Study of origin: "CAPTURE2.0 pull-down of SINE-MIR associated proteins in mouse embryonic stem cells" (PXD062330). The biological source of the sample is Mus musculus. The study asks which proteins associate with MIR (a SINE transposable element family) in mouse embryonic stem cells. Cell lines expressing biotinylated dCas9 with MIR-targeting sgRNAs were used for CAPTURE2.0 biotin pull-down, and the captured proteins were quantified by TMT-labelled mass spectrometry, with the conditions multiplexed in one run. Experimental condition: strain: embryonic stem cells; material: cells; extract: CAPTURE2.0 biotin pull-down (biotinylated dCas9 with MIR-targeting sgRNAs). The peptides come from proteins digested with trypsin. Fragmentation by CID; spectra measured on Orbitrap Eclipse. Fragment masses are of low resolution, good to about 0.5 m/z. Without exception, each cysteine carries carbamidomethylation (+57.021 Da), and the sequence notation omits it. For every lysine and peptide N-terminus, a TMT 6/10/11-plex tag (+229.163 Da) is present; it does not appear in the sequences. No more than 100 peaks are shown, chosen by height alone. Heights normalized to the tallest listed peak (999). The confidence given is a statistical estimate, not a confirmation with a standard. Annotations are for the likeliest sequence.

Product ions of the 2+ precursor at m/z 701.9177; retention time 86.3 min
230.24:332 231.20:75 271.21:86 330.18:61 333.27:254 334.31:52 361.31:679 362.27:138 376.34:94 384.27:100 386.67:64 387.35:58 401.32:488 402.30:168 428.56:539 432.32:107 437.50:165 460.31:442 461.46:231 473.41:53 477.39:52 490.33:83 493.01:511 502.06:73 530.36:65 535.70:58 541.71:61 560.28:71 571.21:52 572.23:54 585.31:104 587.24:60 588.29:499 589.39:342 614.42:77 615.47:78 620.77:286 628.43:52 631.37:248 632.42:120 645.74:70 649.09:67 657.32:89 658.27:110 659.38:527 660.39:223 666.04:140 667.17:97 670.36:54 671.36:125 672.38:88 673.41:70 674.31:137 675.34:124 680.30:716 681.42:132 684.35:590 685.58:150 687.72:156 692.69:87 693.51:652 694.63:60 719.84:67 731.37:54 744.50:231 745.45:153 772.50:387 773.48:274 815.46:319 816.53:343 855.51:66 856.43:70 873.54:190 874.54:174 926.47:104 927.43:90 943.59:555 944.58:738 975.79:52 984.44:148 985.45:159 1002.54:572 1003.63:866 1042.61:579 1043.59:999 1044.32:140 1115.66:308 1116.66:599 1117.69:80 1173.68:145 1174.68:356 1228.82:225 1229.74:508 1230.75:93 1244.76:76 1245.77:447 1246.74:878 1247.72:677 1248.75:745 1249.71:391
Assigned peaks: 401.32 (y3 +LLR), 530.36 (y4 +E), 631.37 (y5 +T), 744.50 (y6 +L), 815.46 (y7 +A), 943.59 (y8 +Q), 1042.61 (y9 +V), 361.31 (b1 +M), 460.31 (b2 +V), 588.29 (b3 +Q), 659.38 (b4 +A), 772.50 (b5 +L), 873.54 (b6 +T), 1002.54 (b7 +E), 1115.66 (b8 +L), 1228.82 (b9 +L), 271.21 (y2-NH3), 384.27 (y3-NH3), 614.42 (y5-NH3), 571.21 (b3-NH3), 855.51 (b6-H2O), 856.43 (b6-NH3), 333.27 (a1), 432.32 (a2), 560.28 (a3), 362.27 (b1 13C), 402.30 (y3 13C), 632.42 (y5 13C), 660.39 (b4 13C)
Candidates:
- MVQALTELLR (99%)
Modifications: only the fixed ones; Elemental formula: C59[13C]4H112N15[15N]O17S; Theoretical neutral mass: 1401.8217 Da; Precursor error: -0.6 ppm; Intensity explained: 32%; Backbone bonds with an ion: 9 of 9; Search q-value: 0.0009; Protein match: Histone-lysine N-methyltransferase 2B (Kmt2b, O08550); Organism: Mus musculus; Precursor neutral mass: 1401.821 Da; Residues whose order the peaks leave open: none